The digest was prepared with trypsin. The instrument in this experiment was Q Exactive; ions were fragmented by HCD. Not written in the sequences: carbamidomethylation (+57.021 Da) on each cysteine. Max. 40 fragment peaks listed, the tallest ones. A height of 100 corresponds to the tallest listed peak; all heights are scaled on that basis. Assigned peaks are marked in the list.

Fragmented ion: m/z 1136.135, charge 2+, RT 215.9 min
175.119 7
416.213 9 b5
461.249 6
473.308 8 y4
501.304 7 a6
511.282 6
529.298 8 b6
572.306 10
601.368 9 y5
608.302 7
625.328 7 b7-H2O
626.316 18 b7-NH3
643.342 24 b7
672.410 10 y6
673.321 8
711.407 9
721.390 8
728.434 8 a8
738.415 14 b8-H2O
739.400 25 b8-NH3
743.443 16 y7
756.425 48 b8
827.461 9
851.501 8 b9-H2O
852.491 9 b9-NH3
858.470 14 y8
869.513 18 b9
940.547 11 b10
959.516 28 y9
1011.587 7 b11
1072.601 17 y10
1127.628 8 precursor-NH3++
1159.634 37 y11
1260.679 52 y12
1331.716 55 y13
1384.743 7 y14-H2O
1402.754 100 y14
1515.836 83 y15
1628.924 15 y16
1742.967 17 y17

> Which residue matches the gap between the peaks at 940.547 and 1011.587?
The residue matching the gap of 71.040 is alanine (A), residue mass 71.037.

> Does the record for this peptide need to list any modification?
No reportable modification.

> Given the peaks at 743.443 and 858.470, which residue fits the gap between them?
Here the gap is 115.027, a match for aspartate (D) with its residue mass of 115.027.

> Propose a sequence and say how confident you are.
1) LASSGLNIIAATSLTDAAQQVVK - 99%

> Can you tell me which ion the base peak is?
The ion observed at m/z 1402.754 is y14. It represents the last 14 residues (AATSLTDAAQQVVK), charge 1+.

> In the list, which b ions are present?
b5, b6, b7, b8, b9, b10 and b11.